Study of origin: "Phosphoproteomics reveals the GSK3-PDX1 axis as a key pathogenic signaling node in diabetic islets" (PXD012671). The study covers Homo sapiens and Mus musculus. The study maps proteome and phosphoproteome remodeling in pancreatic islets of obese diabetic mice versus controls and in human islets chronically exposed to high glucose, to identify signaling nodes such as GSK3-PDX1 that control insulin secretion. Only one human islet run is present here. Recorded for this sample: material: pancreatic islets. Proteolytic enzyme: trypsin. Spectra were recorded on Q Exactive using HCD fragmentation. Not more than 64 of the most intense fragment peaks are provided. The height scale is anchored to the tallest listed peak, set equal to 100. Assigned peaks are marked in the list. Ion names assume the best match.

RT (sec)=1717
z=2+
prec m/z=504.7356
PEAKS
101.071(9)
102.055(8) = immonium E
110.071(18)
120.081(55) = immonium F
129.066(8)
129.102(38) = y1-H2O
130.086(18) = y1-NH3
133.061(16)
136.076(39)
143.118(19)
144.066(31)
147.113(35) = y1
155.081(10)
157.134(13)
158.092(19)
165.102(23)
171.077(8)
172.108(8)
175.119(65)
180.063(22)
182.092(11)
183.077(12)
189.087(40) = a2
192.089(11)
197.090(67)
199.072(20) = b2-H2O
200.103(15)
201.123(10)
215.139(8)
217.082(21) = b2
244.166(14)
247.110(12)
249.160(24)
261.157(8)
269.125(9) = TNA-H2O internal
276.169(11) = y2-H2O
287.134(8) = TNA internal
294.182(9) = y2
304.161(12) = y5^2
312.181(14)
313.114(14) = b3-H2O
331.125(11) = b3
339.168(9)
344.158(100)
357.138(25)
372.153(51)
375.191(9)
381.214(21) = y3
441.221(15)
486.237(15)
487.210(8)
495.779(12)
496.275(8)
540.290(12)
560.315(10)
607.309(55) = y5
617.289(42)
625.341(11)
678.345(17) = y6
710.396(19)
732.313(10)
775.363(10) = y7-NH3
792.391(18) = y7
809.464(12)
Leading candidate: DTNAPESFK
Conf.: 0.99
Modified residues: none
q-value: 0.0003
From protein: Thyroid receptor-interacting protein 11 (TRIP11, Q15643)
Precursor neutral mass: 1007.457 Da